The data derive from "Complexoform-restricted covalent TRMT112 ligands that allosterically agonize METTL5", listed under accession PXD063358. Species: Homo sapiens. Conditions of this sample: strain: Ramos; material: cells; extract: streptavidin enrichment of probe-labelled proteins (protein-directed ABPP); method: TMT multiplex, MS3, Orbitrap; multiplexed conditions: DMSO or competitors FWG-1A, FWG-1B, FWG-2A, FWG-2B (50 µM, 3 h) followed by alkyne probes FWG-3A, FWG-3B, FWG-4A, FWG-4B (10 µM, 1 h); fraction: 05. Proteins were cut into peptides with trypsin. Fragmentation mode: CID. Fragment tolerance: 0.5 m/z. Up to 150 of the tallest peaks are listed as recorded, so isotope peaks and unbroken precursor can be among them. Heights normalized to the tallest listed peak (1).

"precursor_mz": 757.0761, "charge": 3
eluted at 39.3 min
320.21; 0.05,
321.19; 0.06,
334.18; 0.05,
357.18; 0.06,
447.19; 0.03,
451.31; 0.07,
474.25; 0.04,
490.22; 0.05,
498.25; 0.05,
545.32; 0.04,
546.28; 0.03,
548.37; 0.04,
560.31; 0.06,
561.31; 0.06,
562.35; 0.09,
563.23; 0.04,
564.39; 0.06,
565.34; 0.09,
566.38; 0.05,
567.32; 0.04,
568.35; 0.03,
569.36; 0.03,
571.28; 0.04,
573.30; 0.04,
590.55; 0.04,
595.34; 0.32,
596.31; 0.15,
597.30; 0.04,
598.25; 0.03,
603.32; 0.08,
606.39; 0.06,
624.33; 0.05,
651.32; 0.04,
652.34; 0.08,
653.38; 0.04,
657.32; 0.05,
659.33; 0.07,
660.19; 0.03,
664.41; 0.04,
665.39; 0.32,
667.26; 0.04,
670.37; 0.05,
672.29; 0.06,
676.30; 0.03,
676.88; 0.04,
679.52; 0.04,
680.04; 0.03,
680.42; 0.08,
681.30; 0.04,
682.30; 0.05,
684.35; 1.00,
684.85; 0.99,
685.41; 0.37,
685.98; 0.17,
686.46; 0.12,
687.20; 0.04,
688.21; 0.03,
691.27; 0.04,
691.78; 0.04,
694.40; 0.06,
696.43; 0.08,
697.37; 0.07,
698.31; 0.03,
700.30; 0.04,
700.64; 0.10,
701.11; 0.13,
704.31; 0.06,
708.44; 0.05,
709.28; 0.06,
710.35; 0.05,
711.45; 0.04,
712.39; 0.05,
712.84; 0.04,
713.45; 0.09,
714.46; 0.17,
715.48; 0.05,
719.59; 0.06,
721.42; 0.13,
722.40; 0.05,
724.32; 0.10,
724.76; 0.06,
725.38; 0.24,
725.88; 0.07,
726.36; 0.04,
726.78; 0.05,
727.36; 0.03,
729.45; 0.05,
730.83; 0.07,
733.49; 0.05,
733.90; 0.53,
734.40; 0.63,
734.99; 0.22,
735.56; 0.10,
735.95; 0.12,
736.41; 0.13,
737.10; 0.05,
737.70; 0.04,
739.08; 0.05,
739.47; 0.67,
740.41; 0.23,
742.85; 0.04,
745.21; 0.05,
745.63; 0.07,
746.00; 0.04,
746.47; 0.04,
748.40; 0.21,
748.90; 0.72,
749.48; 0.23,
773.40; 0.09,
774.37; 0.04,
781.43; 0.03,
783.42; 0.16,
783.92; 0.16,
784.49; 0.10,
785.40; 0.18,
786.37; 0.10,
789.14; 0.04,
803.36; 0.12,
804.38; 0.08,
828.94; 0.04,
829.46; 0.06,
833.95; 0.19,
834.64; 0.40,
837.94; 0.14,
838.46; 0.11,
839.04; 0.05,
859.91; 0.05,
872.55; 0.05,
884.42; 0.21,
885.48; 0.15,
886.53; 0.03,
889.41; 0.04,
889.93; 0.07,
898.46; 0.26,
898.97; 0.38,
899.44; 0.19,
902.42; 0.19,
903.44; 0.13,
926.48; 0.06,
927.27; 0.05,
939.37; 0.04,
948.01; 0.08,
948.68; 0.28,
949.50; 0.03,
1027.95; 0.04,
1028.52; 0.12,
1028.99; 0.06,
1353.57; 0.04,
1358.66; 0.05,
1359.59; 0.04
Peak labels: y9 2+ (684.35), y10 2+ (734.40), y13 2+ (898.97), y5 (595.34), b8-H2O (884.42), b8 (902.42), y12 2+ (833.95), b7-H2O (785.40), y11 2+ (783.92), y5 M+1 (596.31), b8-H2O M+1 (885.48), b12 2+ (837.94), b8 M+1 (903.44), y15 2+ (1028.52), b7 (803.36), b7-H2O M+1 (786.37), b5 (603.32), y14 2+ (948.01), y6 (709.28), b6 (704.31), y4 (498.25), b4 (474.25)
Top candidate: ITC[Carbamidomethyl]VETVVPEK[TMTpro]NPPPER (99%)
Share of listed intensity explained: 27%
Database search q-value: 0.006
Protein: Tyrosine-protein kinase BTK (BTK, Q06187)
Protein positions: 61-77
Species: Homo sapiens
Precursor neutral mass: 2268.206 Da
Residues the ladder does not order: I1-T2, P9-K11, P14-R17